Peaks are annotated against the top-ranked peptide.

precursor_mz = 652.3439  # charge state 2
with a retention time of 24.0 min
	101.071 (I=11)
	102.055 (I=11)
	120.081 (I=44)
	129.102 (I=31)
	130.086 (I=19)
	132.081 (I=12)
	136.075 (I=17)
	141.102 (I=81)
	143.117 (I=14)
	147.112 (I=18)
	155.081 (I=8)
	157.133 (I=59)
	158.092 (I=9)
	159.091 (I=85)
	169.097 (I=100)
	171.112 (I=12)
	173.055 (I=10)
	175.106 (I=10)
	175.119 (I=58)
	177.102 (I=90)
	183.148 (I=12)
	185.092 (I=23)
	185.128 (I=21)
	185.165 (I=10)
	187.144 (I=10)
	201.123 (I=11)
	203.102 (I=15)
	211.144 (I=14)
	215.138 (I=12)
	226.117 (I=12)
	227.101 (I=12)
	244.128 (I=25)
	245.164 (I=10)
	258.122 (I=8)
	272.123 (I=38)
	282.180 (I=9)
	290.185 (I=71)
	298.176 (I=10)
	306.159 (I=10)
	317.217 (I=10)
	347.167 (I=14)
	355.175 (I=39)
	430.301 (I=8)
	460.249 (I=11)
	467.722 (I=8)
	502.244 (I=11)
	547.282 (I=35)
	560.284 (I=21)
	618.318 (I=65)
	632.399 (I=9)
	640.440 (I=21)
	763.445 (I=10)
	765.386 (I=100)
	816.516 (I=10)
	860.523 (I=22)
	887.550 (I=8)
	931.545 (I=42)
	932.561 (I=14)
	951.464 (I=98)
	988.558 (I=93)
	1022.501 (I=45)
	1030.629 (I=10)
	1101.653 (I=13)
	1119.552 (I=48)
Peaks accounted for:
m/z 175.119: y(1)
m/z 347.167: y(3)
m/z 460.249: y(4)
m/z 547.282: y(5)
m/z 618.318: y(6)
m/z 765.386: y(7)
m/z 951.464: y(8)
m/z 1022.501: y(9)
m/z 1119.552: y(10)
m/z 560.284: y(10)^2
m/z 185.128: b(2)
m/z 282.180: b(3)
m/z 158.092: y(1)-17
m/z 467.722: y(8)-17^2
m/z 157.133: a(2)
m/z 141.102: int. PA-28
m/z 143.117: int. LG-28
m/z 169.097: int. PA
m/z 171.112: int. LG
m/z 173.055: int. GD
m/z 183.148: int. LP-28
m/z 201.123: int. SL
m/z 211.144: int. LP
m/z 258.122: int. AW
m/z 355.175: int. PAW
m/z 502.244: int. PAWF
m/z 120.081: imm F
m/z 159.091: imm W
Potential peptides:
- ALPAWFASLGDR | 99%
Mods: none
Molecular formula: C61H90N16O16
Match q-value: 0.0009
Precursor neutral mass: 1302.673 Da

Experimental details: Protease for the digest: trypsin. Measured on Q Exactive HF (HCD).